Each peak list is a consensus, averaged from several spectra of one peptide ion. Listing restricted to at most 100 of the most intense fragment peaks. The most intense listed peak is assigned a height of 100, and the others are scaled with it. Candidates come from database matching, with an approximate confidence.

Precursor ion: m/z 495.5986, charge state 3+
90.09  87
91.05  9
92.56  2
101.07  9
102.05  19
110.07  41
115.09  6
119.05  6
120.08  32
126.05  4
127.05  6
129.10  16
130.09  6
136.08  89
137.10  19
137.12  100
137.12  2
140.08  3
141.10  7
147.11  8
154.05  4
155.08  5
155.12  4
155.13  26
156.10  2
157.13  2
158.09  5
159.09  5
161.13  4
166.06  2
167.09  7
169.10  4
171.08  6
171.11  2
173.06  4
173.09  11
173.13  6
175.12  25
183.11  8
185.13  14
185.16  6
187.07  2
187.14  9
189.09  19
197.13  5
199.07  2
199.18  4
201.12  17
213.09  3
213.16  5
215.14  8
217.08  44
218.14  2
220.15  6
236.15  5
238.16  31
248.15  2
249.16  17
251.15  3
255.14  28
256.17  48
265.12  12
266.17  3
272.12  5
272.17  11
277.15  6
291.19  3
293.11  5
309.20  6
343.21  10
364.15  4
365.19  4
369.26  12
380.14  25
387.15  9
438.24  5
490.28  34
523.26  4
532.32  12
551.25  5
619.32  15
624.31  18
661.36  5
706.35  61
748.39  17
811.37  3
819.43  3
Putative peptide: TK(+8.01)AEADISEYITK(+8.01)
Est. probability: 0.99
Runners-up: none
Elemental formula: C52[13C]12H105N11[15N]4O24 | Organism: Escherichia coli
Ion assignments: 137.12 = y1-H2O; 136.08 = immonium Y; 256.17 = y2; 238.16 = b2; 255.14 = b5²⁺; 155.13 = y1; 380.14 = SEY internal; 102.05 = immonium E; 624.31 = b6; 748.39 = y6; 369.26 = y3; 532.32 = y4; 387.15 = AEAD internal; 309.20 = b3; 220.15 = b2-H2O; 272.12 = AEA internal; 438.24 = b4; 661.36 = y5; 291.19 = b3-H2O

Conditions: Organism(s): Escherichia coli. Fragmentation technique: HCD.